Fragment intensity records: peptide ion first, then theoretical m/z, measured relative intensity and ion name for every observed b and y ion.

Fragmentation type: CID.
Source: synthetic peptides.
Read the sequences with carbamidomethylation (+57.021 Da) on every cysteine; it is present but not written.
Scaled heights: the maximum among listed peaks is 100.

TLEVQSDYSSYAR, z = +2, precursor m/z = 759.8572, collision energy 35
m=215.139;h=3 (b2)
m=246.156;h=6 (y2)
m=344.182;h=19 (b3)
m=409.219;h=21 (y3)
m=431.190;h=3 (y7^2+)
m=443.250;h=21 (b4)
m=496.251;h=100 (y4)
m=538.736;h=8 (y9^2+)
m=571.309;h=15 (b5)
m=583.283;h=26 (y5)
m=588.270;h=9 (y10^2+)
m=652.791;h=34 (y11^2+)
m=658.341;h=10 (b6)
m=709.333;h=6 (y12^2+)
m=746.347;h=29 (y6)
m=773.368;h=10 (b7)
m=861.374;h=21 (y7)
m=936.431;h=9 (b8)
m=948.406;h=81 (y8)
m=1023.463;h=16 (b9)
m=1076.464;h=69 (y9)
m=1110.495;h=10 (b10)
m=1175.533;h=30 (y10)
m=1273.558;h=6 (b11)
m=1304.575;h=19 (y11)
m=1344.595;h=6 (b12)

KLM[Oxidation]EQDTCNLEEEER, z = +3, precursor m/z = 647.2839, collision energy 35
m=195.114;h=1 (b3^2+)
m=217.106;h=1 (y3^2+)
m=242.186;h=1 (b2)
m=281.627;h=1 (y4^2+)
m=304.162;h=6 (y2)
m=323.665;h=1 (b5^2+)
m=346.148;h=1 (y5^2+)
m=381.179;h=1 (b6^2+)
m=389.222;h=3 (b3)
m=402.690;h=4 (y6^2+)
m=431.702;h=12 (b7^2+)
m=433.204;h=14 (y3)
m=459.712;h=5 (y7^2+)
m=511.718;h=5 (b8^2+)
m=518.264;h=4 (b4)
m=539.727;h=9 (y8^2+)
m=562.247;h=41 (y4)
m=568.739;h=19 (b9^2+)
m=590.251;h=4 (y9^2+)
m=625.281;h=100 (b10^2+)
m=647.764;h=1 (y10^2+)
m=689.802;h=28 (b11^2+)
m=691.289;h=83 (y5)
m=711.794;h=2 (y11^2+)
m=754.324;h=11 (b12^2+)
m=761.350;h=6 (b6)
m=776.315;h=3 (y12^2+)
m=804.373;h=14 (y6)
m=818.845;h=11 (b13^2+)
m=849.833;h=2 (y13^2+)
m=862.398;h=7 (b7)
m=883.366;h=10 (b14^2+)
m=906.375;h=1 (y14^2+)
m=918.416;h=15 (y7)
m=1022.428;h=5 (b8)
m=1078.447;h=3 (y8)
m=1136.471;h=3 (b9)
m=1179.495;h=1 (y9)
m=1249.555;h=2 (b10)
m=1294.522;h=1 (y10)
m=1378.598;h=1 (b11)

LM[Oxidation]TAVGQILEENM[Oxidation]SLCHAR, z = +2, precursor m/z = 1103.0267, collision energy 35
m=362.174;h=2 (b3)
m=383.215;h=10 (y3)
m=433.212;h=10 (b4)
m=532.280;h=6 (b5)
m=543.246;h=42 (y4)
m=567.245;h=8 (y9^2+)
m=589.301;h=2 (b6)
m=631.766;h=3 (y10^2+)
m=656.330;h=14 (y5)
m=688.308;h=5 (y11^2+)
m=717.360;h=15 (b7)
m=743.362;h=25 (y6)
m=744.850;h=17 (y12^2+)
m=808.880;h=10 (y13^2+)
m=830.444;h=12 (b8)
m=837.390;h=25 (y14^2+)
m=886.925;h=32 (y15^2+)
m=890.397;h=36 (y7)
m=922.443;h=26 (y16^2+)
m=943.528;h=19 (b9)
m=972.967;h=93 (y17^2+)
m=980.452;h=22 (b17^2+)
m=1004.440;h=60 (y8)
m=1015.971;h=14 (b18^2+)
m=1046.485;h=23 (y18^2+)
m=1072.571;h=83 (b10)
m=1133.483;h=60 (y9)
m=1201.613;h=12 (b11)
m=1262.525;h=75 (y10)
m=1315.656;h=4 (b12)
m=1375.609;h=100 (y11)
m=1488.693;h=60 (y12)
m=1549.724;h=2 (b14)
m=1616.752;h=18 (y13)
m=1662.808;h=4 (b15)
m=1673.773;h=77 (y14)
m=1772.842;h=14 (y15)
m=1822.838;h=12 (b16)
m=1843.879;h=4 (y16)
m=1944.927;h=2 (y17)
m=1959.897;h=11 (b17)

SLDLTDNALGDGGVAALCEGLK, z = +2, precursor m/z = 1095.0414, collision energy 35
m=316.150;h=1 (b3)
m=317.218;h=2 (y3)
m=429.234;h=2 (b4)
m=446.261;h=3 (y4)
m=530.282;h=2 (b5)
m=595.298;h=1 (y12^2+)
m=606.292;h=33 (y5)
m=645.309;h=3 (b6)
m=680.350;h=2 (y14^2+)
m=719.376;h=41 (y6)
m=759.352;h=3 (b7)
m=790.413;h=40 (y7)
m=830.389;h=16 (b8)
m=830.404;h=16 (y17^2+)
m=861.450;h=63 (y8)
m=880.928;h=3 (y18^2+)
m=943.473;h=19 (b9)
m=960.518;h=9 (y9)
m=994.983;h=5 (y20^2+)
m=1000.495;h=6 (b10)
m=1017.540;h=13 (y10)
m=1051.525;h=12 (y21^2+)
m=1074.561;h=44 (y11)
m=1115.521;h=10 (b11)
m=1172.543;h=4 (b12)
m=1189.588;h=20 (y12)
m=1229.564;h=6 (b13)
m=1246.610;h=100 (y13)
m=1328.633;h=19 (b14)
m=1359.694;h=41 (y14)
m=1399.670;h=12 (b15)
m=1430.731;h=14 (y15)
m=1470.707;h=12 (b16)
m=1544.774;h=9 (y16)
m=1583.791;h=16 (b17)
m=1659.801;h=10 (y17)
m=1743.822;h=4 (b18)
m=1760.848;h=4 (y18)
m=1872.864;h=5 (b19)
m=1873.932;h=3 (y19)
m=1929.886;h=1 (b20)

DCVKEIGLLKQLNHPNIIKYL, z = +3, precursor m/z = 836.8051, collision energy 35
m=252.118;h=1 (b4^2+)
m=276.065;h=3 (b2)
m=295.165;h=7 (y2)
m=325.218;h=3 (y5^2+)
m=373.181;h=1 (b6^2+)
m=375.133;h=3 (b3)
m=382.239;h=1 (y6^2+)
m=401.692;h=1 (b7^2+)
m=423.260;h=10 (y3)
m=430.766;h=1 (y7^2+)
m=458.234;h=1 (b8^2+)
m=499.295;h=1 (y8^2+)
m=503.228;h=1 (b4)
m=514.776;h=1 (b9^2+)
m=536.344;h=3 (y4)
m=556.317;h=1 (y9^2+)
m=578.823;h=1 (b10^2+)
m=612.859;h=1 (y10^2+)
m=632.271;h=7 (b5)
m=642.853;h=2 (b11^2+)
m=649.428;h=13 (y5)
m=676.888;h=3 (y11^2+)
m=699.395;h=2 (b12^2+)
m=740.935;h=4 (y12^2+)
m=745.355;h=15 (b6)
m=756.416;h=5 (b13^2+)
m=763.471;h=3 (y6)
m=797.477;h=2 (y13^2+)
m=802.376;h=4 (b7)
m=824.946;h=10 (b14^2+)
m=854.019;h=1 (y14^2+)
m=860.524;h=14 (y7)
m=873.472;h=5 (b15^2+)
m=882.530;h=11 (y15^2+)
m=915.460;h=7 (b8)
m=930.493;h=9 (b16^2+)
m=939.072;h=13 (y16^2+)
m=987.035;h=36 (b17^2+)
m=997.583;h=4 (y8)
m=1003.594;h=17 (y17^2+)
m=1028.544;h=8 (b9)
m=1043.578;h=100 (b18^2+)
m=1067.641;h=21 (y18^2+)
m=1107.625;h=57 (b19^2+)
m=1111.626;h=4 (y9)
m=1117.175;h=6 (y19^2+)
m=1156.639;h=4 (b10)
m=1189.157;h=1 (b20^2+)
m=1197.191;h=1 (y20^2+)
m=1224.710;h=2 (y10)
m=1284.698;h=2 (b11)
m=1352.769;h=2 (y11)
m=1397.782;h=1 (b12)
m=1480.863;h=1 (y12)
m=1511.825;h=1 (b13)
m=1593.948;h=1 (y13)
m=1648.884;h=2 (b14)
m=1745.937;h=1 (b15)
m=1764.053;h=1 (y15)